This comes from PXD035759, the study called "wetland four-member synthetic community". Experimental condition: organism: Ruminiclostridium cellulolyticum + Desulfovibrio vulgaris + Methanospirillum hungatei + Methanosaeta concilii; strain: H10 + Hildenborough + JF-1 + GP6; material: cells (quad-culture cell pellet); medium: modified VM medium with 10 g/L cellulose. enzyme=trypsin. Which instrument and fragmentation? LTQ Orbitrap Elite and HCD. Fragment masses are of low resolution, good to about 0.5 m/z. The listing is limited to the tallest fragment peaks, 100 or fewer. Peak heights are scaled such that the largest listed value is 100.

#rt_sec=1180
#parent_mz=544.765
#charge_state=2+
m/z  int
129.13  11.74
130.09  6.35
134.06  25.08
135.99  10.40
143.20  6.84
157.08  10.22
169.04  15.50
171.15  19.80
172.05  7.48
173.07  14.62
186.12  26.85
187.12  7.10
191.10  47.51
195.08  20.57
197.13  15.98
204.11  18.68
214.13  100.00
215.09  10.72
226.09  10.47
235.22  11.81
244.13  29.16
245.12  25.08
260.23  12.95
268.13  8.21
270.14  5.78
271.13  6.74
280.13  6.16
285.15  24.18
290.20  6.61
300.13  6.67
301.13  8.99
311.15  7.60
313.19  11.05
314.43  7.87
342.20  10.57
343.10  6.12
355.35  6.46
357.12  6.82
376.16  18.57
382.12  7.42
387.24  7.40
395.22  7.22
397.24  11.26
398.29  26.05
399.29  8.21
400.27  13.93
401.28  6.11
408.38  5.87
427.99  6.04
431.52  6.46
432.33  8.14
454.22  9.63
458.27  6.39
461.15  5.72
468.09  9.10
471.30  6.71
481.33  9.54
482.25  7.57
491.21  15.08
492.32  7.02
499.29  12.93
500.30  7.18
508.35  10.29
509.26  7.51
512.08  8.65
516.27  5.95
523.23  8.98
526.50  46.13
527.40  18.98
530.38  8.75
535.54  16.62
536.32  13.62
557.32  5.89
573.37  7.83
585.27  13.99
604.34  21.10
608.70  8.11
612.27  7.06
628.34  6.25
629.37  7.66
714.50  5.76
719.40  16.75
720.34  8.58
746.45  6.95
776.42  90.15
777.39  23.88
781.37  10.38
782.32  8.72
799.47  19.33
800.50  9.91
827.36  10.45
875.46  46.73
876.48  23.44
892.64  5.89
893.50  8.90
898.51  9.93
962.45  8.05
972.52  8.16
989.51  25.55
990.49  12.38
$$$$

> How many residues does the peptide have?
11 residues long.

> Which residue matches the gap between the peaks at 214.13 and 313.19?
The difference is 99.06, which corresponds to valine (V), residue mass 99.07.

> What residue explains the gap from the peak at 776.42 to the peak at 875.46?
It works out to 99.04, which fits valine (V) (residue mass 99.07).

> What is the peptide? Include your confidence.
VNVGDLDGDGK
Est. probability: 0.99

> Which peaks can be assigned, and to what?
y1-H2O at 129.13, a2 or y2-H2O at 186.12, b2-NH3 at 197.13, y2 at 204.11, b2 at 214.13, a3 at 285.15, b3 at 313.19, a4 at 342.20, y4 at 376.16, y5 at 491.21, y6 at 604.34, y7 at 719.40, y7 M+1 at 720.34, y8 at 776.42, y8 M+1 at 777.39, y9 at 875.46, y9 M+1 at 876.48, y10-NH3 at 972.52, y10 at 989.51, y10 M+1 at 990.49

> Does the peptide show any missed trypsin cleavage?
No site was missed.